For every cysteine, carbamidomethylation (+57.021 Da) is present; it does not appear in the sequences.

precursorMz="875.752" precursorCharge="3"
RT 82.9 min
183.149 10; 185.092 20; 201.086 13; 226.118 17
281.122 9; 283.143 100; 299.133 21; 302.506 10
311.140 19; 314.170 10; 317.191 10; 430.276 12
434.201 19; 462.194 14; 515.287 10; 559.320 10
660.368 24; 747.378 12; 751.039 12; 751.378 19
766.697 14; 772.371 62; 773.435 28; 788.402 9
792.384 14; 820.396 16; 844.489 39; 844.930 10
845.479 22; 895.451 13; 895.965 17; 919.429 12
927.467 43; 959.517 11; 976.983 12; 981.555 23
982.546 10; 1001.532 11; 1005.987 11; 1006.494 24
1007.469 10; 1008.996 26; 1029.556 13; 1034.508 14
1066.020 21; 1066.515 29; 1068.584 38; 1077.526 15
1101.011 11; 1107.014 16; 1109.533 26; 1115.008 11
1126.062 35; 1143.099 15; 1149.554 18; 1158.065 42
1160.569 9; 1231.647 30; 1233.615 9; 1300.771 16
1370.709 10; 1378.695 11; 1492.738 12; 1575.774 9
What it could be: {"FYPSNYTLM[Oxidation]NFYSHALTEIAAR": 0.99}
Modifications: oxidation on M9
Elemental formula: C121H173N29O35S
Monoisotopic mass: 2624.2370 Da
Backbone bonds with an ion: 16 of 21
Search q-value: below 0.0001
From protein: Uncharacterized protein (A0A7M7TCT7)
Protein's organism: Nasonia vitripennis
Residues whose order the peaks leave open: F1-Y2, T7-L8, A15-L16, A20-R22
Matched peaks:
185.092 internal-PS
283.143 a2
299.133 internal-PSN
311.140 b2
314.170 internal-EIA
317.191 y3
430.276 y4
559.320 y5
660.368 y6
772.371 y20(3+)
788.402 y14-CH4SO(2+)
820.396 y14(2+)
844.489 y8
927.467 y16(2+)
981.555 y9
1008.996 y17(2+)
1066.020 y18(2+)
1066.515 y18(2+) 13C
1068.584 y10
1101.011 y19-NH3(2+)
1109.533 y19(2+)
1126.062 y20-CH4SO(2+)
1149.554 y20-NH3(2+)
1158.065 y20(2+)
1231.647 y11
1378.695 y12
1492.738 y13

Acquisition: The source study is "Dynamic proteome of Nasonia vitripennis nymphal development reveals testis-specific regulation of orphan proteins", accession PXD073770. The sample was taken from Nasonia vitripennis. Digestion protease: trypsin. Instrument: Q Exactive HF.